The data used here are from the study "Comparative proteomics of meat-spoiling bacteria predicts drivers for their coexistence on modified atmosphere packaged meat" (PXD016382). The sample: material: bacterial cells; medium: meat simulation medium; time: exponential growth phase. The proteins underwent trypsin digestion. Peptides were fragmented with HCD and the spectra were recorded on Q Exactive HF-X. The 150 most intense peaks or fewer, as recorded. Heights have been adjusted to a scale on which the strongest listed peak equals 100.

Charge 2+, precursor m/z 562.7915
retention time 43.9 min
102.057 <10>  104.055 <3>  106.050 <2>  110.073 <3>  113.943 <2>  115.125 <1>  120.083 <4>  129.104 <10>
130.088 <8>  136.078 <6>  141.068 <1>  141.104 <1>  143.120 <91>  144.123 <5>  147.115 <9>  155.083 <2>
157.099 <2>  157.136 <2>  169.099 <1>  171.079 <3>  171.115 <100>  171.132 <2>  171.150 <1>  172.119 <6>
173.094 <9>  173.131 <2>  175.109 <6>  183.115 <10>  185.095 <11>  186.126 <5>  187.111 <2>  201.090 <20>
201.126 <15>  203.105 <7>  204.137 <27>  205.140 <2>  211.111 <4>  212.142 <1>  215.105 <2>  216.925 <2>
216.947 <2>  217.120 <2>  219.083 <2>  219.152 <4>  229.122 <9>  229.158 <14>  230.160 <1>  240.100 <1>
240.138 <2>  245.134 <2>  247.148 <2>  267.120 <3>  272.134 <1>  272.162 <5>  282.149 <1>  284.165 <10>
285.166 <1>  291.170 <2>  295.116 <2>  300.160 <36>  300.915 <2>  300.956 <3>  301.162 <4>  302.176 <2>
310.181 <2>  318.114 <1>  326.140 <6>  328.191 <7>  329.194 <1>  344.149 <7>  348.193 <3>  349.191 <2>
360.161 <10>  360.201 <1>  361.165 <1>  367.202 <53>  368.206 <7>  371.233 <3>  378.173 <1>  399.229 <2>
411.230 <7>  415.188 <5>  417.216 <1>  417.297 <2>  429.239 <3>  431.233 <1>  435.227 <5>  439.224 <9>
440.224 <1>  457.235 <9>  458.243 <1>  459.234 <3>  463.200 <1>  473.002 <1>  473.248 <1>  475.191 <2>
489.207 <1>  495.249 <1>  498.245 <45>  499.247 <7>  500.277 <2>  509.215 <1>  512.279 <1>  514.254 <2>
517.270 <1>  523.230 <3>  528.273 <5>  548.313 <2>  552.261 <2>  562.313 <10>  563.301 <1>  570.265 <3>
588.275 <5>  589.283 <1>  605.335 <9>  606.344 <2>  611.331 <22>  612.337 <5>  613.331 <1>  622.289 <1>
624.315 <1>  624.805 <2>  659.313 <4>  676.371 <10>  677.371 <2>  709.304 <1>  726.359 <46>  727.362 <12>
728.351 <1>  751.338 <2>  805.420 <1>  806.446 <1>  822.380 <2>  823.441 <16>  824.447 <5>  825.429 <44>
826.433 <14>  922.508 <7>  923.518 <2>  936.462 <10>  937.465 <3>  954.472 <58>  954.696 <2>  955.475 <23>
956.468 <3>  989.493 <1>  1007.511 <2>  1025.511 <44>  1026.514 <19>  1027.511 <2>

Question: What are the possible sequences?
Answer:
1. VAEVDIMYGK | secure, 99%

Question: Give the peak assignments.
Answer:
- immonium E, 102.057
- immonium M, 104.055
- y1-H2O, 129.104
- y1-NH3, 130.088
- immonium Y, 136.078
- a2, 143.120
- a2 M+1, 144.123
- y1, 147.115
- b2, 171.115
- b2 M+1, 172.119
- internal AE-CO, 173.094
- y2-H2O, 186.126
- y2-NH3, 187.111
- internal AE, 201.090
- internal EV-CO, 201.126
- y2, 204.137
- y2 M+1, 205.140
- internal EV-H2O, 211.111
- internal VD, 215.105
- internal EV, 229.122
- internal IM, 245.134
- internal MY-CO, 267.120
- a3, 272.162
- b3-H2O, 282.149
- internal MY, 295.116
- b3, 300.160
- b3 M+1, 301.162
- internal EVD-H2O, 326.140
- internal VDI, 328.191
- internal VDI M+1, 329.194
- internal EVD, 344.149
- y3-H2O, 349.191
- internal DIM, 360.161
- internal DIM M+1, 361.165
- y3, 367.202
- y3 M+1, 368.206
- a4, 371.233
- b4, 399.229
- internal AEVD, 415.188
- internal EVDI, 457.235
- internal VDIM, 459.234
- y4, 498.245
- y4 M+1, 499.247
- b5, 514.254
- internal DIMY, 523.230
- y5, 611.331
- y5 M+1, 612.337
- y6, 726.359
- y6 M+1, 727.362
- y7, 825.429
- y7 M+1, 826.433
- y8-H2O, 936.462
- y8-H2O M+1, 937.465
- y8, 954.472
- y8 M+1, 955.475
- y9, 1025.511
- y9 M+1, 1026.514
- y9 M+2, 1027.511

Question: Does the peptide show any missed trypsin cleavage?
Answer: It has none.

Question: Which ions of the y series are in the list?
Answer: y1, y2, y3, y4, y5, y6, y7, y8 and y9.

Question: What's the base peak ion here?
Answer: Peak at m/z 171.115, assigned b2: the first 2 residues (VA), charge 1+.